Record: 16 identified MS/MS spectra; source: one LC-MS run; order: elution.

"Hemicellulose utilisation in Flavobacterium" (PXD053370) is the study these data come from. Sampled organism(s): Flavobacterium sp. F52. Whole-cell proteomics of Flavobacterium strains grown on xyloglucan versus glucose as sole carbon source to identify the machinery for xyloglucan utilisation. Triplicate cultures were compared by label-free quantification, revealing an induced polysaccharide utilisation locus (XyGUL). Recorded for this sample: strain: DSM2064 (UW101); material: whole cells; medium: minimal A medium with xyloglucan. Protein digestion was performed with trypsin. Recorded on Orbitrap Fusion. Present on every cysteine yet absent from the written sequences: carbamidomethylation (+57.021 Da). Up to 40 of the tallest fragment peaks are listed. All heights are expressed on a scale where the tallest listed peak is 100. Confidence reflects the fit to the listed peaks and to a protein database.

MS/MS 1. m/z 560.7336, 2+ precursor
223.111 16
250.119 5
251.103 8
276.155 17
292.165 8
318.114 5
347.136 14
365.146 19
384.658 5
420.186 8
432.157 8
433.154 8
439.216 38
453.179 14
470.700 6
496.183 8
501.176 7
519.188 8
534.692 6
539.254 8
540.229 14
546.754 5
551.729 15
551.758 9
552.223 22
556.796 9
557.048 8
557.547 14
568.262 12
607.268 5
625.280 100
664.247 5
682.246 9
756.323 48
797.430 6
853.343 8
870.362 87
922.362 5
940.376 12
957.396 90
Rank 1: YSNMGEYKE
Assignment confidence: 0.99
Runners-up: nothing close
Precursor error: -1.5 ppm
Bonds covered: 7 of 8
Precursor neutral mass: 1119.453 Da
Assignments: 625.28 is y5, 957.40 is y8, 870.36 is y7, 756.32 is y6, 439.22 is y3, 552.22 is precursor-NH3²⁺, 365.15 is b3, 276.16 is y2, 223.11 is a2, 551.73 is precursor-H2O²⁺, 347.14 is b3-H2O, 568.26 is y4, 940.38 is y8-NH3, 682.25 is b6, 496.18 is b4, 432.16 is internal-NMGE, 292.17 is internal-YK, 251.10 is b2, 853.34 is y7-NH3, 664.25 is b6-H2O, 607.27 is y5-H2O, 318.11 is internal-MGE

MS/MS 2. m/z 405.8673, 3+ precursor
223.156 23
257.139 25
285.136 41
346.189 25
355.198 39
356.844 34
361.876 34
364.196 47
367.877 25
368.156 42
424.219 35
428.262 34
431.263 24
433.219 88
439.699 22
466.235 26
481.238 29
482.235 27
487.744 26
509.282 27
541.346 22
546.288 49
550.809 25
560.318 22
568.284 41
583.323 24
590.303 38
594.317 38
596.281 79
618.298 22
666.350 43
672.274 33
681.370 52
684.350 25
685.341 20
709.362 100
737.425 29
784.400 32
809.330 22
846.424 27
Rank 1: FHFTHDNGIK
Assignment confidence: 0.90
Runners-up: nothing close
Precursor error: -2.6 ppm
Bonds covered: 5 of 9
Precursor neutral mass: 1214.580 Da
Assignments: 546.29 is y5, 285.14 is b2, 356.84 is y9³⁺, 784.40 is y7, 466.24 is y8²⁺, 257.14 is a2, 431.26 is y4

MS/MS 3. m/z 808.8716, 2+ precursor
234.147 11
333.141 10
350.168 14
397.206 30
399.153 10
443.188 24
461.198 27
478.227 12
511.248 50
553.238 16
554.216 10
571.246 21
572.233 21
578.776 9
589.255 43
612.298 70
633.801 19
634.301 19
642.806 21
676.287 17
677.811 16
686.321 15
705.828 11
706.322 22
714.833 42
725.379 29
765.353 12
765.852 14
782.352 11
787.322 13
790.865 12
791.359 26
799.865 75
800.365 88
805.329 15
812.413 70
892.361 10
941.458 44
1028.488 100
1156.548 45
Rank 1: STGSQQSESLTNYSK
Assignment confidence: 0.99
Runners-up: nothing close
Precursor error: -2.4 ppm
Bonds covered: 13 of 14
Precursor neutral mass: 1615.729 Da
Assignments: 1028.49 is y9, 800.37 is precursor-NH3²⁺, 799.87 is precursor-H2O²⁺, 612.30 is y5, 812.41 is y7, 511.25 is y4, 1156.55 is y10, 941.46 is y8, 589.26 is b6, 714.83 is y13²⁺, 397.21 is y3, 725.38 is y6, 461.20 is b5, 443.19 is b5-H2O, 706.32 is y13-NH3²⁺, 571.25 is b6-H2O, 572.23 is b6-NH3, 642.81 is y11²⁺, 634.30 is y11-H2O²⁺+i, 633.80 is y11-H2O²⁺, 676.29 is b7, 677.81 is y12-NH3²⁺, 686.32 is y12²⁺, 805.33 is b8, 765.85 is y14²⁺+i, 787.32 is b8-H2O, 765.35 is y14²⁺, 705.83 is y13-H2O²⁺, 234.15 is y2, 892.36 is b9, 333.14 is b4, 578.78 is y10²⁺

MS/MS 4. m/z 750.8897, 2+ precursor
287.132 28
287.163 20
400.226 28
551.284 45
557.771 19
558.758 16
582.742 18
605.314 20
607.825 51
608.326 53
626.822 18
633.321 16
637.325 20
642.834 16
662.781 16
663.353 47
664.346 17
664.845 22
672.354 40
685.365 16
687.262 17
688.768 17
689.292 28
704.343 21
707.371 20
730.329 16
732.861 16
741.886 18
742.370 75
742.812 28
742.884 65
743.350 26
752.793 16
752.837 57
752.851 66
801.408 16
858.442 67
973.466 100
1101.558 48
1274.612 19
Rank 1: SAQIKDGENVIGNR
Assignment confidence: 0.90
Runners-up: nothing close
Precursor error: -2.9 ppm
Bonds covered: 6 of 13
Precursor neutral mass: 1499.765 Da
Assignments: 973.47 is y9, 742.37 is precursor-NH3²⁺, 858.44 is y8, 608.33 is y11²⁺+i, 607.83 is y11²⁺, 1101.56 is y10, 551.28 is y10²⁺, 287.13 is b3, 707.37 is y13²⁺, 741.89 is precursor-H2O²⁺, 801.41 is y7

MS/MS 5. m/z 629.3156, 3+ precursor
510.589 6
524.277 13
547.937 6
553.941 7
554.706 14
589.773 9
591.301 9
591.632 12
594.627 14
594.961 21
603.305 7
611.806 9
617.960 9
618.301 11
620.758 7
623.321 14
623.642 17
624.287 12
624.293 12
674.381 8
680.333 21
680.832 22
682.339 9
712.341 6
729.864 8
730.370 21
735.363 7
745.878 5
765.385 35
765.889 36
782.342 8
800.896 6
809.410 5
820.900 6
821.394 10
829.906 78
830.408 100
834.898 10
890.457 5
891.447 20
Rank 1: NIEAVHRDQDLAFTEK
Assignment confidence: 0.90
Runners-up: nothing close
Precursor error: -4.2 ppm
Bonds covered: 8 of 15
Precursor neutral mass: 1884.925 Da
Assignments: 830.41 is y14²⁺+i, 829.91 is y14²⁺, 765.89 is y13²⁺+i, 765.39 is y13²⁺, 680.83 is y11²⁺+i, 680.33 is y11²⁺, 623.64 is precursor-NH3³⁺, 623.32 is precursor-H2O³⁺, 524.28 is y4, 591.63 is y15³⁺+i, 821.39 is y14-NH3²⁺, 611.81 is y10²⁺, 591.30 is y15³⁺, 589.77 is b10²⁺, 729.86 is y12²⁺, 820.90 is y14-H2O²⁺, 510.59 is y13³⁺

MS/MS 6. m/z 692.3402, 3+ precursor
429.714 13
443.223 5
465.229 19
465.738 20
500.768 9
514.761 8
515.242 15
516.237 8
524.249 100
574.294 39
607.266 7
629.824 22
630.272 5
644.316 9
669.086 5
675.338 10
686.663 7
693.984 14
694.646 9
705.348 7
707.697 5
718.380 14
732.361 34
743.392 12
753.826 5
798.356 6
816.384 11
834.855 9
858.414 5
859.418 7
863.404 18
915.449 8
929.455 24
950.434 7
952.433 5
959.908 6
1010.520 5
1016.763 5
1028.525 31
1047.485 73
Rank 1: ITKDDAVNAVPSMGTPTGGSR selected as M+1
Assignment confidence: 0.90
Runners-up: nothing close
Bonds covered: 7 of 20
Precursor neutral mass: 2073.999 Da (M+1 peak)
Assignments: 524.25 is y11²⁺, 1047.49 is y11, 574.29 is y6, 732.36 is y8, 863.40 is y9, 515.24 is y11-H2O²⁺, 743.39 is b7, 675.34 is y7, 950.43 is y10, 1010.52 is b10-NH3

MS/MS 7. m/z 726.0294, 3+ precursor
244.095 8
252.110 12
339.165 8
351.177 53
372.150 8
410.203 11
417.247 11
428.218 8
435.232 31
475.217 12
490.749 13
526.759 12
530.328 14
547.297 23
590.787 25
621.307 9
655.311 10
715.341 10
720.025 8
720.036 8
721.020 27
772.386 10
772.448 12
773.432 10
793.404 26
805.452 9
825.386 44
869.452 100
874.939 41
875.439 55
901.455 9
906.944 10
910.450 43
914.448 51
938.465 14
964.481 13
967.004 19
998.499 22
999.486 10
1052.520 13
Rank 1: ENIAYGKPDATDEEIIQAAK
Assignment confidence: 0.90
Runners-up: nothing close
Precursor error: -1.5 ppm
Bonds covered: 7 of 19
Precursor neutral mass: 2175.066 Da
Assignments: 875.44 is y16²⁺+i, 910.45 is y17²⁺, 874.94 is y16²⁺, 793.40 is y15²⁺, 998.50 is y9-H2O, 967.00 is y18²⁺, 530.33 is y5, 772.45 is y7, 410.20 is b4-H2O, 417.25 is y4, 999.49 is y9-NH3, 901.46 is y17-H2O²⁺, 339.17 is b3-H2O, 244.10 is b2, 720.03 is precursor-H2O³⁺, 428.22 is b4
Further peaks fit a co-eluting peptide: NHVPVYDLNQEPLM(ox)DIHK/3 at m/z 726.69, with 252.11 is b2, 351.18 is b3, 547.30 is b5, 825.39 is b7, 869.45 is y7, 1052.52 is b9

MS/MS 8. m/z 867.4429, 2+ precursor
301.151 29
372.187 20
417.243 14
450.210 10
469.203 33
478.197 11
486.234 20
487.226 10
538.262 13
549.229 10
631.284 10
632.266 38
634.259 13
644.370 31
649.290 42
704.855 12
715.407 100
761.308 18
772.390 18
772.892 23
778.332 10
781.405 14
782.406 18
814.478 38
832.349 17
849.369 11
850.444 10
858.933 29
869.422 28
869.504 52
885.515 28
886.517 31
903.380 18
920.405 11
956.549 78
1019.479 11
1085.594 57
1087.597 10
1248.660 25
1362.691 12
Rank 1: TAQANYEAAVAQVAQAK
Assignment confidence: 0.99
Runners-up: nothing close
Precursor error: -1.8 ppm
Bonds covered: 11 of 16
Precursor neutral mass: 1732.871 Da
Assignments: 715.41 is y7, 956.55 is y10, 1085.59 is y11, 649.29 is b6, 814.48 is y8, 632.27 is b6-NH3, 469.20 is b5-NH3, 644.37 is y6, 886.52 is y9+i, 301.15 is b3, 858.93 is precursor-NH3²⁺, 885.52 is y9, 1248.66 is y12, 772.89 is y15-NH3²⁺, 486.23 is b5, 372.19 is b4, 761.31 is b7-NH3, 903.38 is b9-NH3, 772.39 is y15-H2O²⁺, 832.35 is b8-NH3, 781.41 is y15²⁺, 417.24 is y4, 1362.69 is y13, 849.37 is b8, 1019.48 is b10, 920.41 is b9, 631.28 is b6-H2O, 778.33 is b7

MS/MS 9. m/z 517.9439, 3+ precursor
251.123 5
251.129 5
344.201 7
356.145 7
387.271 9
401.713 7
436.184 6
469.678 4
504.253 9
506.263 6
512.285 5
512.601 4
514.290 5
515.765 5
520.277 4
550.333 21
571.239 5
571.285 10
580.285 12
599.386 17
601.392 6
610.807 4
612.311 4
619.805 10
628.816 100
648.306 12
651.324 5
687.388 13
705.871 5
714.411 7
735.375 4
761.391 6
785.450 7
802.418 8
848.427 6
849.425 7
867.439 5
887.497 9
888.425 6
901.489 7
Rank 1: KLSDLSKEELFDK
Assignment confidence: 0.85
Runners-up: nothing close
Precursor error: -6.0 ppm
Bonds covered: 3 of 12
Precursor neutral mass: 1550.810 Da
Assignments: 901.49 is b8, 651.32 is y5, 515.77 is b9²⁺, 612.31 is y10²⁺

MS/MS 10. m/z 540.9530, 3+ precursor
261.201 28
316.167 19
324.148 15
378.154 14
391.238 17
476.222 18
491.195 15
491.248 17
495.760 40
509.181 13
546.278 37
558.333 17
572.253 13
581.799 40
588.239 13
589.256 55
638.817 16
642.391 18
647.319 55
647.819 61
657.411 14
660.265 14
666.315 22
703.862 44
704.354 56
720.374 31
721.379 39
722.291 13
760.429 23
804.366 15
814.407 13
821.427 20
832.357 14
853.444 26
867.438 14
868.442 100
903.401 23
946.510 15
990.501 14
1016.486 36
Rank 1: TIIMATHDYALLMK
Assignment confidence: 0.85
Runners-up: TILMATHDYALLMK, 0.15
I/L variants: identical fragment masses.
Precursor error: -2.7 ppm
Bonds covered: 7 of 13
Precursor neutral mass: 1619.837 Da
Assignments, assuming the first: 647.82 is y11²⁺+i, 647.32 is y11²⁺, 703.86 is y12²⁺, 495.76 is y8²⁺, 581.80 is y10²⁺, 546.28 is y9²⁺, 853.44 is y7, 316.17 is internal-IMA, 391.24 is y3, 558.33 is y5-NH3, 638.82 is y11-NH3²⁺, 990.50 is y8

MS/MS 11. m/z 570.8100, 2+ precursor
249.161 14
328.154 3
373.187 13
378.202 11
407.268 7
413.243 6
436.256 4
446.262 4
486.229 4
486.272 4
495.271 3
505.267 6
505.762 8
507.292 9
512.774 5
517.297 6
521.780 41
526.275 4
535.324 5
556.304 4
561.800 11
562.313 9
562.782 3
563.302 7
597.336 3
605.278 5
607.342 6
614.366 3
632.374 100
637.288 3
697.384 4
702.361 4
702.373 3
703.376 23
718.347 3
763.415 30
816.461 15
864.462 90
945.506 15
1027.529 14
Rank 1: IYTMPQFLK
Assignment confidence: 0.99
Runners-up: nothing close
Precursor error: +0.5 ppm
Bonds covered: 6 of 8
Precursor neutral mass: 1139.605 Da
Assignments: 632.37 is y5, 864.46 is y7, 763.42 is y6, 1027.53 is y8, 249.16 is a2, 373.19 is internal-PQF, 378.20 is b3, 561.80 is precursor-H2O²⁺, 407.27 is y3, 505.27 is y8-H2O²⁺, 535.32 is y4, 486.27 is internal-PQFL

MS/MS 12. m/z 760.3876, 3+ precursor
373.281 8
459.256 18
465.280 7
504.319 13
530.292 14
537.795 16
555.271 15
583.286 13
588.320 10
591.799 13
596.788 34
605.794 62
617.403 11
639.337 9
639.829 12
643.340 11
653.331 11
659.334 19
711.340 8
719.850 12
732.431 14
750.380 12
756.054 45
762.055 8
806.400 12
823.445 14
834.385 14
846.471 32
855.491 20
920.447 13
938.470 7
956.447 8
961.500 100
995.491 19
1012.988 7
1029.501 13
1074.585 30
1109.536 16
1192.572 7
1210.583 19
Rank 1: AKESNIIVLEDFNFEAPNTK
Assignment confidence: 0.90
Runners-up: nothing close
Precursor error: -3.1 ppm
Bonds covered: 7 of 19
Precursor neutral mass: 2278.141 Da
Assignments: 855.49 is b8, 659.33 is y6, 459.26 is y4, 530.29 is y5, 920.45 is y8, 806.40 is y7, 643.34 is b6

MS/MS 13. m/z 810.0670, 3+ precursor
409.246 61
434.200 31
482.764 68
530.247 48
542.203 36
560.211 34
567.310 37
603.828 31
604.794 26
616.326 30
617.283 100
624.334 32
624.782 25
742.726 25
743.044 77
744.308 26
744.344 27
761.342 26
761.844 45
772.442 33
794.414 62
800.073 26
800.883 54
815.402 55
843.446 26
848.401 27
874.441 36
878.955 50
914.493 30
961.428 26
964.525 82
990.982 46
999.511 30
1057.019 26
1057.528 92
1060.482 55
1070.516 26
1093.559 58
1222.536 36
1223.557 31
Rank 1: SDIDEIKEEYLEGLTFHYVK
Assignment confidence: 0.99
Runners-up: nothing close
Precursor error: -2.2 ppm
Bonds covered: 10 of 19
Precursor neutral mass: 2427.179 Da
Assignments: 964.53 is y8, 482.76 is y8²⁺, 794.41 is y6, 409.25 is y3, 1093.56 is y9, 530.25 is b9²⁺, 990.98 is y16-NH3²⁺, 761.84 is b13²⁺+i, 542.20 is b5-H2O, 1222.54 is b10, 560.21 is b5, 603.83 is y10²⁺, 999.51 is y16²⁺, 761.34 is b13²⁺, 1057.02 is y17²⁺

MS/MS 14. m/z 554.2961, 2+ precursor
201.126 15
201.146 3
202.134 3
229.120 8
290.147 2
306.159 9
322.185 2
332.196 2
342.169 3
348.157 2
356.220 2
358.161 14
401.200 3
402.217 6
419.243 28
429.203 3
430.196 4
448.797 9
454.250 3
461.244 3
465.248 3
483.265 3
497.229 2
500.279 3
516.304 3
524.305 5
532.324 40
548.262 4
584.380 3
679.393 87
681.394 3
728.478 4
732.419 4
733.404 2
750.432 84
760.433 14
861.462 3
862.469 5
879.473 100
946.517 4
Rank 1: DLEAFLIMR
Assignment confidence: 0.99
Runners-up: nothing close
Precursor error: -1.6 ppm
Bonds covered: 6 of 8
Precursor neutral mass: 1106.578 Da
Assignments: 879.47 is y7, 679.39 is y5, 750.43 is y6, 532.32 is y4, 419.24 is y3, 201.13 is a2, 358.16 is b3, 306.16 is y2, 229.12 is b2, 402.22 is y3-NH3, 861.46 is y7-H2O, 429.20 is b4, 401.20 is a4, 733.40 is y6-NH3, 332.20 is internal-AFL, 348.16 is internal-EAF

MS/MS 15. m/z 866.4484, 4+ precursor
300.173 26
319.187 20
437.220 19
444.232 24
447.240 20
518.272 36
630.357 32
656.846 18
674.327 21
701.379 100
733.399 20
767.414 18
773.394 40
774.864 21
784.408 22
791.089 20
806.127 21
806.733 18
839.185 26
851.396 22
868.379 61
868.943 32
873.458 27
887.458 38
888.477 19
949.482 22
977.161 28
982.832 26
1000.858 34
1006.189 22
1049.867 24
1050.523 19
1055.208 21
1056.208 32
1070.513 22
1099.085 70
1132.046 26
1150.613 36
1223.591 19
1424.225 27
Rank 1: IWFAVDNTFATPYLQKPLDLGADIVMHSATK
Assignment confidence: 0.90
Runners-up: nothing close
Precursor error: -1.4 ppm
Bonds covered: 8 of 30
Precursor neutral mass: 3461.764 Da
Assignments: 1099.09 is y20²⁺, 773.39 is y7, 518.27 is b4, 630.36 is internal-PYLQK, 300.17 is b2, 1006.19 is y28³⁺, 784.41 is y15²⁺, 949.48 is y26³⁺, 1055.21 is y29³⁺, 674.33 is y6, 447.24 is b3

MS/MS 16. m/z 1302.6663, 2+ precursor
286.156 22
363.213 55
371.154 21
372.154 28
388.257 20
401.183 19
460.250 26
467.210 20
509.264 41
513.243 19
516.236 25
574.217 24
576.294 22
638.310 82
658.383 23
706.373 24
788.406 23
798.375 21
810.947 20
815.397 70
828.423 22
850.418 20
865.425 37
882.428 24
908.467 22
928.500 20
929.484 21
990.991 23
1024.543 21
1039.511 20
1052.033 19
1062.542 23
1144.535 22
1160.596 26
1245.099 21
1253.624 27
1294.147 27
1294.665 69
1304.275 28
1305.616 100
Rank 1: VWSNSGAIIQDLGDGILNLEFQSK
Assignment confidence: 0.90
Runners-up: nothing close
Precursor error: -2.0 ppm
Bonds covered: 6 of 23
Precursor neutral mass: 2603.318 Da
Assignments: 638.31 is y5, 815.40 is b8, 509.26 is y4, 865.43 is y7, 1294.15 is precursor-NH3²⁺, 286.16 is b2, 798.38 is b8-NH3, 928.50 is b9, 1039.51 is b10-NH3